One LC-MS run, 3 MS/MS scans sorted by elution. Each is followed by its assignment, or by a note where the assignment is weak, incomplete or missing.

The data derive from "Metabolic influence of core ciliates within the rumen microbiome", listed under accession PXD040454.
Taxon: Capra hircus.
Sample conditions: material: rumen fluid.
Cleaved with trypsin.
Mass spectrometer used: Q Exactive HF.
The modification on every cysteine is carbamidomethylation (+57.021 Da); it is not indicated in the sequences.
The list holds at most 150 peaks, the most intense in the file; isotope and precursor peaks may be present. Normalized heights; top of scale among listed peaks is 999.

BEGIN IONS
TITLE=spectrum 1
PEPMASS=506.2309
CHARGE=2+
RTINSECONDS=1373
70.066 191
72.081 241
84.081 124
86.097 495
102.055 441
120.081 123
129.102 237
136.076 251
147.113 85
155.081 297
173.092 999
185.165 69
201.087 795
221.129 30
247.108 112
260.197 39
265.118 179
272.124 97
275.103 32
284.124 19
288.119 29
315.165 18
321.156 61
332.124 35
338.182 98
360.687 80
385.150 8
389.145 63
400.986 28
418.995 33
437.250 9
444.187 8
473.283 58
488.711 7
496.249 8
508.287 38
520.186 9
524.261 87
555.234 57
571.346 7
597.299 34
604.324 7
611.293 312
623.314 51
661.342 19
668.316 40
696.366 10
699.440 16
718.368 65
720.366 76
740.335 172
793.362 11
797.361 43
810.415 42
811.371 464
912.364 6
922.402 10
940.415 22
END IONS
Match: AEAESWYR
Probability correct: 95%
Other possibilities: none found
Mods: none; Elemental formula: C45H62N12O15; Error: +1.5 ppm; Order not shown by the fragments: Y7-R8
Fragment annotation:
- 102.055: immonium E
- 136.076: immonium Y
- 173.092: a2
- 201.087: b2
- 272.124: b3
- 288.119: AES internal
- 321.156: y2-17
- 338.182: y2
- 524.261: y3
- 611.293: y4
- 740.335: y5
- 793.362: y6-18
- 811.371: y6
- 922.402: y7-18
- 940.415: y7

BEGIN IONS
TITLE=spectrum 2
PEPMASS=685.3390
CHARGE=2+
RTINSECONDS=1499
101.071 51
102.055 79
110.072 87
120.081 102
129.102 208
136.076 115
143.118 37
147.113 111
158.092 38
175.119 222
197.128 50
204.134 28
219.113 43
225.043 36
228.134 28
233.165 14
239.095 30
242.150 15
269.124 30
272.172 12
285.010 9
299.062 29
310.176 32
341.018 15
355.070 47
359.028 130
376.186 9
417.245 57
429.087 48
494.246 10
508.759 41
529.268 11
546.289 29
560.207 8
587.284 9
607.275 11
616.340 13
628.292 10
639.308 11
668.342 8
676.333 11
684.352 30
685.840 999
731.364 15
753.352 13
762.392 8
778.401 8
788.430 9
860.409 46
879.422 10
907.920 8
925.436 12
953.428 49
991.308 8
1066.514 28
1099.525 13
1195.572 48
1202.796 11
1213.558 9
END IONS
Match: [-17.0265]-QLERENAELER
Probability correct: 95%
Other possibilities: none found
Mods: cyclisation to pyroglutamate on the N-terminus; Elemental formula: C56H92N18O22; Error: +0.1 ppm; Order not shown by the fragments: Q1-E3
Fragment annotation:
- 101.071: immonium Q
- 102.055: immonium E
- 158.092: y1-17
- 175.119: y1
- 197.128: a2
- 417.245: y3
- 508.759: y8^2
- 546.289: y4
- 639.308: b5
- 676.333: precursor-18^2
- 731.364: y6
- 753.352: b6
- 860.409: y7
- 925.436: a8
- 953.428: b8
- 1066.514: b9

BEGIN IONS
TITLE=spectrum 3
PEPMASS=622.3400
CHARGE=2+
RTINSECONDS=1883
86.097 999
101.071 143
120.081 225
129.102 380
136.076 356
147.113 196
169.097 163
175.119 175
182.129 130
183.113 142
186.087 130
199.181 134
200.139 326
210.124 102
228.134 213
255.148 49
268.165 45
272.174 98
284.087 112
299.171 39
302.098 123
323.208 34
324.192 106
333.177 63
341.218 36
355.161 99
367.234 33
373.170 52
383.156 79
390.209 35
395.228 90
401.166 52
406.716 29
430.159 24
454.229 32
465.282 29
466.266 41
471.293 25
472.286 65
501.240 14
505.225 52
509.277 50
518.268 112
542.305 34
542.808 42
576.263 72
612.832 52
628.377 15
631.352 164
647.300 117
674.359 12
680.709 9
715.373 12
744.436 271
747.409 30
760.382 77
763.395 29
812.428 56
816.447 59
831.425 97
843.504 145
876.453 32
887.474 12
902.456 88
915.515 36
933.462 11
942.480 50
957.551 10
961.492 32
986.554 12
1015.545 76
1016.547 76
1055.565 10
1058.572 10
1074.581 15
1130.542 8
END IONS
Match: unassigned